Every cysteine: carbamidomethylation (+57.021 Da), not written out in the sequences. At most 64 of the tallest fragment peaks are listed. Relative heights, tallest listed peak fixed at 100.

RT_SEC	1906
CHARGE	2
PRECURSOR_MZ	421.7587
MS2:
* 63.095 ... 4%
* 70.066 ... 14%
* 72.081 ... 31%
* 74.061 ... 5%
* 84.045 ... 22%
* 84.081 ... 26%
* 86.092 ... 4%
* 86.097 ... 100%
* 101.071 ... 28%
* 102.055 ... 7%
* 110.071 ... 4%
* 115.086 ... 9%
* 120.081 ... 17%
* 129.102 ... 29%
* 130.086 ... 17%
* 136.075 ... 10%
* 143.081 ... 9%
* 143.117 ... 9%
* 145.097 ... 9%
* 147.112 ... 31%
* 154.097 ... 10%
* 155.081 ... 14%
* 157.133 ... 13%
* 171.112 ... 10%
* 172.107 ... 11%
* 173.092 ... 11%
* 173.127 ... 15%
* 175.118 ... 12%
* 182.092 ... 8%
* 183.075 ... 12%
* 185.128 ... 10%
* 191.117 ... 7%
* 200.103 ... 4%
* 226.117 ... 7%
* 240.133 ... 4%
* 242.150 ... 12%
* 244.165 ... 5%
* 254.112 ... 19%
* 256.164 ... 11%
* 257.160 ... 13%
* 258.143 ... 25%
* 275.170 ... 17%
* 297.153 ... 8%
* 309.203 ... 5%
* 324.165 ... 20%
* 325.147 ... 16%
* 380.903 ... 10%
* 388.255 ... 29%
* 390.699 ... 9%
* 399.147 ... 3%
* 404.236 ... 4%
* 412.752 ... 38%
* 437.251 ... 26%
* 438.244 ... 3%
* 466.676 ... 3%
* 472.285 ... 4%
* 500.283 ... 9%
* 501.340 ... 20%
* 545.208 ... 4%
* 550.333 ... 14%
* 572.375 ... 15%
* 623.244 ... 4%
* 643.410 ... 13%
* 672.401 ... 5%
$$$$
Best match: QAAAILQK
Confidence in the match: near certain
Lower-ranked matches: none
Modified residues: none
Elemental formula: C37H67N11O11
Calculated mass: 841.5022 Da
Backbone bonds with an ion: 6 of 7
Protein's organism: Mus musculus
Neutral mass: 841.503 Da
Residues the ladder does not order: Q1-A2
Annotation: 84.045 -> immonium Q-NH3; 84.081 -> immonium K-NH3; 86.097 -> immonium L/I; 101.071 -> a1; 115.086 -> AA-CO internal; 129.102 -> y1-H2O; 130.086 -> y1-NH3; 143.081 -> AA internal; 147.112 -> y1; 157.133 -> AI-CO internal; 172.107 -> a2; 182.092 -> b2-H2O; 183.075 -> b2-NH3; 185.128 -> AI internal; 200.103 -> b2; 242.150 -> LQ internal; 254.112 -> b3-NH3; 256.164 -> AAI internal; 257.160 -> y2-H2O; 258.143 -> y2-NH3; 275.170 -> y2; 324.165 -> b4-H2O; 325.147 -> b4-NH3; 388.255 -> y3; 412.752 -> prec-H2O++; 437.251 -> b5-H2O; 501.340 -> y4; 550.333 -> b6-H2O; 572.375 -> y5; 643.410 -> y6

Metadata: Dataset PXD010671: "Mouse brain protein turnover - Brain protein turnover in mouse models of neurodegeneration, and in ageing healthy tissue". This one is from Mus musculus. Mice fed 13C6-lysine diet for 6-8 days; tissue fractionated, proteins detergent-extracted, SDS-PAGE, 16 gel slices in-gel trypsin digested; nanoLC C18 120 min gradient, Q Exactive Plus DDA HCD; SILAM turnover and label-free quantification in MaxQuant. Sample conditions: medium: heavy lysine (13C6-lysine) diet. The digesting enzyme was trypsin. Peptides were fragmented with HCD.